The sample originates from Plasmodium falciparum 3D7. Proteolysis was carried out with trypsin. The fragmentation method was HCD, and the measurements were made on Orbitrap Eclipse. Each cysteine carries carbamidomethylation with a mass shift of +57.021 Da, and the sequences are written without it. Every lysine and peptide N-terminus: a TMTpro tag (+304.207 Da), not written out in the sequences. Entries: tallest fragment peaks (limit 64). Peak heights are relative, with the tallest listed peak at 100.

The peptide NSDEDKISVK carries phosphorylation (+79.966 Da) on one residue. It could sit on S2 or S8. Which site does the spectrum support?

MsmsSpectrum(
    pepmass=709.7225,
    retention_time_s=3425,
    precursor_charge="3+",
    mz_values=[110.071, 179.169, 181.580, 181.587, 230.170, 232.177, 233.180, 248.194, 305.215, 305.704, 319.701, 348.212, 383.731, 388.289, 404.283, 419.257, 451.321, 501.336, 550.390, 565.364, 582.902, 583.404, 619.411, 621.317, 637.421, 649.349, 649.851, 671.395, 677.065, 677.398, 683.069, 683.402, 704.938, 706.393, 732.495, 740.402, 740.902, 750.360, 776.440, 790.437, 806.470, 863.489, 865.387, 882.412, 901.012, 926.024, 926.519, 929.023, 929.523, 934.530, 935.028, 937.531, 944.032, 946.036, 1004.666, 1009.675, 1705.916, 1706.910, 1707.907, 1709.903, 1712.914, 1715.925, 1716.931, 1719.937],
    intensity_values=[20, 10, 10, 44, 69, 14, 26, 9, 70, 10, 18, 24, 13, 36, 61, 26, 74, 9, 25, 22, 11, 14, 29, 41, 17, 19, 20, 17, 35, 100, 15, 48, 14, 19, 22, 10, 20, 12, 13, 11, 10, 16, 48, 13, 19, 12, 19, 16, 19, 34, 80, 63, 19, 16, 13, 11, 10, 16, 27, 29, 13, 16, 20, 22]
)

The observation of b3 at 621.317, b6 2+ at 649.349 and b5 at 865.387 is consistent with S8 and inconsistent with S2. The location is S8: NSDEDKIS[Phospho]VK.

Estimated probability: 0.99
Peaks accounted for: [(305.215, "whole tag"), (419.257, "b1"), (451.321, "y1"), (550.390, "y2"), (582.902, "y5-H3PO4 2+"), (583.404, "y5-H3PO4 2+ M+1"), (619.411, "y3-H3PO4"), (621.317, "b3"), (649.349, "b6 2+"), (649.851, "b6 2+ M+1"), (677.065, "precursor-H3PO4 3+"), (704.938, "y7-H3PO4 2+"), (732.495, "y4-H3PO4"), (740.402, "b8-H3PO4 2+"), (750.360, "b4"), (865.387, "b5")]